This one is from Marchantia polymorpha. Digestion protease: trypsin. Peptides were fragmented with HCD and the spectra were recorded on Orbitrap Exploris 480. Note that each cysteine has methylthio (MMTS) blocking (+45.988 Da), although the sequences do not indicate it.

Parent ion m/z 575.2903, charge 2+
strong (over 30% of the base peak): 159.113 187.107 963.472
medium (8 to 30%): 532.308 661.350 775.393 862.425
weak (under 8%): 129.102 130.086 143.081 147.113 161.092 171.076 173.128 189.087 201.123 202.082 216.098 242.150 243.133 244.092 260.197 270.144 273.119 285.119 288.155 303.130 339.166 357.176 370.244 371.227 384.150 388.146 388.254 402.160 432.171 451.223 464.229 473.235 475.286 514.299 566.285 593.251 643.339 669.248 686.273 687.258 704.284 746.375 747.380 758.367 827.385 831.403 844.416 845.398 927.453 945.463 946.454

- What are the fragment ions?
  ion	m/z
y1-18	129.102
y1-17	130.086
y1	147.113
a2	159.113
internal-TS-28	161.092
internal-TS-18	171.076
internal-VT-28	173.128
b2	187.107
internal-TS	189.087
internal-VT	201.123
internal-SN	202.082
internal-SQ	216.098
internal-QL	242.150
internal-NE	244.092
y2	260.197
b3-18	270.144
internal-GSQ	273.119
internal-TSN-18	285.119
b3	288.155
internal-TSN	303.130
b4-18	357.176
y3-18	370.244
y3-17	371.227
internal-SNEG	388.146
y3	388.254
internal-EGSQ	402.160
internal-TSNE	432.171
y9-18^2	473.235
y4	475.286
y5-18	514.299
y5	532.308
parent-18^2	566.285
y6-18	643.339
y6	661.350
y7-17	758.367
y7	775.393
y8-18	844.416
y8-17	845.398
y8	862.425
y9-18	945.463
y9-17	946.454
y9	963.472

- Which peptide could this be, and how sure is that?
  - SVTSNEGSQLK, 99%

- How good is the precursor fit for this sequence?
  -1.1 ppm, based on a calculated m/z of 575.2909.

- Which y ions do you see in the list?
  y1, y2, y3, y4, y5, y6, y7, y8 and y9.

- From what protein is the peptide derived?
  Ribosomal protein eL8/eL30/eS12/Gadd45 domain-containing protein (AXG93_2035s1750, A0A176VR40), residues 105 to 115.

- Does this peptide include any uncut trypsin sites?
  The peptide contains none.